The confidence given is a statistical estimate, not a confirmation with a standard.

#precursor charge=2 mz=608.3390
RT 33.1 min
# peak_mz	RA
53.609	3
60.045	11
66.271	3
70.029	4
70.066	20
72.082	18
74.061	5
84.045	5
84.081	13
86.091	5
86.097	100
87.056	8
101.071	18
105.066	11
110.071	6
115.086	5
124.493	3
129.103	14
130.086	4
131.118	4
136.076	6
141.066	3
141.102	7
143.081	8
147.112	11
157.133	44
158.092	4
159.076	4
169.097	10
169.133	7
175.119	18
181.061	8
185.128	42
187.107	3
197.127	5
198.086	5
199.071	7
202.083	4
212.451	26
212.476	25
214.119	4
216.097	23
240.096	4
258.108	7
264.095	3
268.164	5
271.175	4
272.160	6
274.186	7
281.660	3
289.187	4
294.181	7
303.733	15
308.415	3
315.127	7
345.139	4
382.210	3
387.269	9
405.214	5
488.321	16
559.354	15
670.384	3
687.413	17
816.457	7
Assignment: LASQEQATLVR - firm
Modifications: none | Elemental formula: C51H90N16O18 | Theoretical neutral mass: 1214.6619 Da | Precursor mass error: +1.3 ppm | Intensity explained: 58% | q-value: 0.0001 | Source protein: Chromosome partition protein Smc (smc, A0ABN9YNC5) | Location: 306-316 | Protein's organism: Fructobacillus tropaeoli
Peak assignments:
60.045  Imm-S
72.082  Imm-V
74.061  Imm-T
84.045  Imm-E-H2O
86.097  Imm-L/I
101.071  Imm-Q
141.066  int. AS-H2O
157.133  a2
158.092  y1-NH3
159.076  int. AS
175.119  y1
185.128  b2
198.086  int. SQ-H2O
216.097  int. SQ
240.096  int. QE-H2O
258.108  int. QE
271.175  y5-H2O^2
272.160  b3
274.186  y2
345.139  int. SQE
382.210  b4-H2O
387.269  y3
488.321  y4
559.354  y5
670.384  y6-NH3
687.413  y6
816.457  y7

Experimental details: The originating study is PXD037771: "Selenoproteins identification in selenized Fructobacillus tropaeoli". The sample is from Fructobacillus tropaeoli. Conditions of this sample: strain: CRL 2034; material: cell-free extract; medium: MRSf; time: 24 h growth; extract: size-exclusion chromatography selenium peak fraction, trypsin digest. Cleavage enzyme: trypsin. Acquisition: HCD on Q Exactive HF.